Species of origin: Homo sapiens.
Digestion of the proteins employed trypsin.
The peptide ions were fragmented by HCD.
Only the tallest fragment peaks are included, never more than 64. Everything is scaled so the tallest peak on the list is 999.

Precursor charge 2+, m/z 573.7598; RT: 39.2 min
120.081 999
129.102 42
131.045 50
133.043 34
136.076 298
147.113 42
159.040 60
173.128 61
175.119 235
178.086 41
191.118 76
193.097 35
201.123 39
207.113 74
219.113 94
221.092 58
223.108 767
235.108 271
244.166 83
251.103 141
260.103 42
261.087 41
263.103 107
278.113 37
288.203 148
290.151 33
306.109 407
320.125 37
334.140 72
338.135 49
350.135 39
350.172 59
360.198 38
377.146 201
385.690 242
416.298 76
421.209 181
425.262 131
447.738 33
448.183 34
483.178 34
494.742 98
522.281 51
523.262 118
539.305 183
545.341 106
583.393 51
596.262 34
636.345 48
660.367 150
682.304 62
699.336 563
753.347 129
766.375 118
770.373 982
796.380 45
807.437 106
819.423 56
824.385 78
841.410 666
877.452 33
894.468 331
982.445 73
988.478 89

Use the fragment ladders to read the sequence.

From precursor m/z 573.7598 and charge 2+, the neutral mass comes to 1145.505 Da.

The y ladder begins at 19.018 (water plus a proton) and is read from the C-terminus:
y1 175.119: +156.101 = R
y2 288.203: +113.084 = L/I
y3 425.262: +137.059 = H
y4 539.305: +114.043 = N
y5 699.336: +160.031 = C(+57.02)
y6 770.373: +71.037 = A
y7 841.410: +71.037 = A
y8 988.478: +147.068 = F
From the last y ion up to MH+: 158.03 = D with the terminal +43.01

For the b series, read from the N-terminus and start from a proton (1.007):
b1 159.040: +158.033 = D with the terminal +43.01
b2 306.109: +147.069 = F
b3 377.146: +71.037 = A
b4 448.183: +71.037 = A

Peptide matched to the spectrum: [+43.0058]-DFAAC[+57.0215]NHLR, computed mass 1145.504 Da. Note that the steps do not separate L from I.

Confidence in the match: 99%
What each peak is: F immonium 120.081, a1 131.045, C(cam) immonium 133.043, b1 159.040, y1 175.119, internal-FA-CO 191.118, internal-FA 219.113, a2 278.113, y2 288.203, internal-FAA 290.151, b2 306.109, y5^2 350.172, b3 377.146, y6^2 385.690, y7^2 421.209, y3 425.262, b4 448.183, internal-AC[+57.0215]NH 483.178, y8^2 494.742, y4-NH3 522.281, y4 539.305, y5-NH3 682.304, y5 699.336, y6-NH3 753.347, y6 770.373, y7-NH3 824.385, y7 841.410, y8 988.478